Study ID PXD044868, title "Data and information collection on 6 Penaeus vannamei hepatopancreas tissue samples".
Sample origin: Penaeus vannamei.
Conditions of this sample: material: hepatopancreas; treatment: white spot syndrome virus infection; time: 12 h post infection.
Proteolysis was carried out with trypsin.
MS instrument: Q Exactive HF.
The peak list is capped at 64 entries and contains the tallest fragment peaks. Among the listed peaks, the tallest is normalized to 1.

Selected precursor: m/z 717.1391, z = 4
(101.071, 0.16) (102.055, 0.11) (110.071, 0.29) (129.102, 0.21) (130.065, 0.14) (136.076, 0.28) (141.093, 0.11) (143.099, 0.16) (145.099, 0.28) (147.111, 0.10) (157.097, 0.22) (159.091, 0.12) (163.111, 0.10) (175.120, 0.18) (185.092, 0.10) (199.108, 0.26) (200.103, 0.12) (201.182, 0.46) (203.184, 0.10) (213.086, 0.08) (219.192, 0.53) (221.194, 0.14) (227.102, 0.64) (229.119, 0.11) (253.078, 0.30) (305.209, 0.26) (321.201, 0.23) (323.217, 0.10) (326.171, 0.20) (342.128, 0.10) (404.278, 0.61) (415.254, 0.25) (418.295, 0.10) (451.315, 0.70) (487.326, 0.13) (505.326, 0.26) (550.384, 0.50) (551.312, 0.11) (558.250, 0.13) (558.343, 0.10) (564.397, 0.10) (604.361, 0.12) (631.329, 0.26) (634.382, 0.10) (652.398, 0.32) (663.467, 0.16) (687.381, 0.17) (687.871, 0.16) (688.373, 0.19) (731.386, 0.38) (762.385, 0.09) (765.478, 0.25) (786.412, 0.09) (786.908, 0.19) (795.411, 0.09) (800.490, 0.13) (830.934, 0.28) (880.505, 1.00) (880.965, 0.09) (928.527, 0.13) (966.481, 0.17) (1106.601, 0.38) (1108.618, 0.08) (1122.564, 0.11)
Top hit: [+304.2054]-VTFLDPEVAQSLC[+57.0215]GEDHIVK[+304.2054]
Confidence: 99%
Error: +2.4 ppm
Explained intensity: 58%
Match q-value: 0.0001
Observed mass: 2864.527 Da
Peaks accounted for:
m/z 451.315: y(1)
m/z 550.384: y(2)
m/z 663.467: y(3)
m/z 551.312: y(7)^2
m/z 631.329: y(8)^2
m/z 687.871: y(9)^2
m/z 731.386: y(10)^2
m/z 795.411: y(11)^2
m/z 830.934: y(12)^2
m/z 404.278: b(1)
m/z 505.326: b(2)
m/z 652.398: b(3)
m/z 765.478: b(4)
m/z 880.505: b(5)
m/z 1106.601: b(7)
m/z 786.412: y(11)-H2O^2
m/z 786.908: y(11)-NH3^2
m/z 634.382: b(3)-H2O
m/z 185.092: internal DP-CO
m/z 199.108: internal PE-CO
m/z 200.103: internal AQ
m/z 213.086: internal DP
m/z 227.102: internal PE
m/z 229.119: internal LD
m/z 326.171: internal LDP
m/z 342.128: internal DPE
m/z 101.071: imm Q
m/z 102.055: imm E
m/z 110.071: imm H
m/z 688.373: y(9)^2 13C